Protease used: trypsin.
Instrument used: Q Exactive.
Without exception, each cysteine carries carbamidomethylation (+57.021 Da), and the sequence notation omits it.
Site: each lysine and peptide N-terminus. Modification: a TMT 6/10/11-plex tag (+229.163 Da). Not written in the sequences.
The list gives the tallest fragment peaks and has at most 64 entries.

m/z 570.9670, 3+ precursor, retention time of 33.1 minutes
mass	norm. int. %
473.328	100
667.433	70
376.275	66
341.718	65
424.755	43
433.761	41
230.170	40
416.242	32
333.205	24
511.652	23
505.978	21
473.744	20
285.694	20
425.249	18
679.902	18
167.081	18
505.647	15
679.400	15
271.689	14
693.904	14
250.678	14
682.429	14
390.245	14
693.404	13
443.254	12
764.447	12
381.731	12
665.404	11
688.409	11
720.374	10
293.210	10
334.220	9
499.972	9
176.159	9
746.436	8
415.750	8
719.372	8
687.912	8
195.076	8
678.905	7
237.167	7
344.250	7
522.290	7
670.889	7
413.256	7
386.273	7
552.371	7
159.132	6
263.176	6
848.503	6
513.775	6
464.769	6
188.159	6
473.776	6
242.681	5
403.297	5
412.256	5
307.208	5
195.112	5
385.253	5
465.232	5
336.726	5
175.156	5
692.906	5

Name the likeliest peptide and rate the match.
{"RRAS[+79.9663]PS[+79.9663]PPPK": "confident"}

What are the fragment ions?
- y2, 473.328
- y4, 667.433
- y1, 376.275
- b4-H3PO4^2, 341.718
- tag ion, 230.170
- b6-H3PO4^2, 473.744
- y3^2, 285.694
- b2^2, 271.689
- b4-H3PO4, 682.429
- b5-H3PO4^2, 390.245
- y4^2, 334.220
- y2^2, 237.167
- b1, 386.273
- y3-H2O, 552.371
- b2-NH3^2, 263.176
- b3^2, 307.208
- internal PP, 195.112